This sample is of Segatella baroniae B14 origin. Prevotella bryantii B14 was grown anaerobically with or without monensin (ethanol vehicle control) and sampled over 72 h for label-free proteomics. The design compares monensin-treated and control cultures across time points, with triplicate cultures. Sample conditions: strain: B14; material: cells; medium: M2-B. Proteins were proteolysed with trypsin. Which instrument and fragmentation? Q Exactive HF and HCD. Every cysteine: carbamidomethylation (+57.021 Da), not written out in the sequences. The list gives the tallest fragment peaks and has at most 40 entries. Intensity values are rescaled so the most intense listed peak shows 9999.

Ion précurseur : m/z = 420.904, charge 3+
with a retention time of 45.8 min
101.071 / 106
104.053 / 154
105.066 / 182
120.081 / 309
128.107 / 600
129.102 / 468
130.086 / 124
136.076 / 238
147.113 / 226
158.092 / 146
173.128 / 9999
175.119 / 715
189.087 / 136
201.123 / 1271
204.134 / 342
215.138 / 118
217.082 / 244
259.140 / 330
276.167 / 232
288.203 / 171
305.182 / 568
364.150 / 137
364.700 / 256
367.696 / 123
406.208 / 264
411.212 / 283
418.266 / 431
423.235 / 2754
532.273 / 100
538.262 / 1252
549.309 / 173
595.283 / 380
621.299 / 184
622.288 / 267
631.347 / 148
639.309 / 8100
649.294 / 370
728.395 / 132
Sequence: VKELNQMITGK
P(correct): 90%
Competing matches: none
Modifications: none | Chemical formula: C54H97N15O17S | Calculated mass: 1259.6908 Da | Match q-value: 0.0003 | Protein: Carboxy-processing protease (PBR_0012, D8DXI2) | Taxon: Segatella baroniae | Observed mass: 1259.690 Da
Explained peaks: immonium Q = 101.071 | immonium M = 104.053 | y1-H2O = 129.102 | y1-NH3 = 130.086 | y1 = 147.113 | y4-NH3(2+) = 201.123 | y2 = 204.134 | y3 = 305.182 | y4 = 418.266 | y5 = 549.309